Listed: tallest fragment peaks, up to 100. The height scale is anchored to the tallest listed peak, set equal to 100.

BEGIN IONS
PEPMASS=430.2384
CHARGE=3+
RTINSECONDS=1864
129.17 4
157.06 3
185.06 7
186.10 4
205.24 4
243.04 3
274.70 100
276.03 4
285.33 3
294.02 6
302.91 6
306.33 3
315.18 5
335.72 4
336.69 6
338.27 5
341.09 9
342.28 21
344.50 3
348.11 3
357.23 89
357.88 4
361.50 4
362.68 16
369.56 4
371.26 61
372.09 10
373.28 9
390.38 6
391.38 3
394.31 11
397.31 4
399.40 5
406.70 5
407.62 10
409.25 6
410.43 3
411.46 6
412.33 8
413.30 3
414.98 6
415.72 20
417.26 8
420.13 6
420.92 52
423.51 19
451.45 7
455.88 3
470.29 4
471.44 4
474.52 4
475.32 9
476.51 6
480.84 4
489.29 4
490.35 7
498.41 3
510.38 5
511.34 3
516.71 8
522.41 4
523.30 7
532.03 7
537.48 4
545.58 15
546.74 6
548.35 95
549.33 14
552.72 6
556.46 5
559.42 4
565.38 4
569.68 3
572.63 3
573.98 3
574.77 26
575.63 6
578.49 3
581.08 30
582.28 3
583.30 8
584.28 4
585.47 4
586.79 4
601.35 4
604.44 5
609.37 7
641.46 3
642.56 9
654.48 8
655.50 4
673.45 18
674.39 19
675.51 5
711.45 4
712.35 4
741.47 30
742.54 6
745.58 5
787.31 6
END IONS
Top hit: AGAAEK[Carbamidomethyl]GVPLYR [0.45]; alternatively AGAAE[Carbamidomethyl]KGVPLYR [0.15]; alternatively [Carbamidomethyl]-AGAAEKGVPLYR [0.05]
These differ only in where the modification sits.
Fragment matches (first sequence):
* 129.17 = b2
* 274.70 = y4 2+
* 338.27 = y2
* 371.26 = b8 2+
* 545.58 = y9 2+
* 548.35 = y4
* 549.33 = y4 isotope
* 581.08 = y10 2+
* 642.56 = b7
* 741.47 = b8
* 742.54 = b8 isotope

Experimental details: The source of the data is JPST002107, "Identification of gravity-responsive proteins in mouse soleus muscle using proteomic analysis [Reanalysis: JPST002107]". Species sampled: Mus musculus. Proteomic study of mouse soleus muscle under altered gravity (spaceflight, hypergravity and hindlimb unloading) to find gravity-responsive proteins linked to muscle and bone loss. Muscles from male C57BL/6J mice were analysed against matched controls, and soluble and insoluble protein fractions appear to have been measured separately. Enzymatic digestion was performed using trypsin. Run on LTQ Orbitrap Elite, fragmented with CID. Low-resolution MS/MS; allow 0.5 m/z on fragment masses.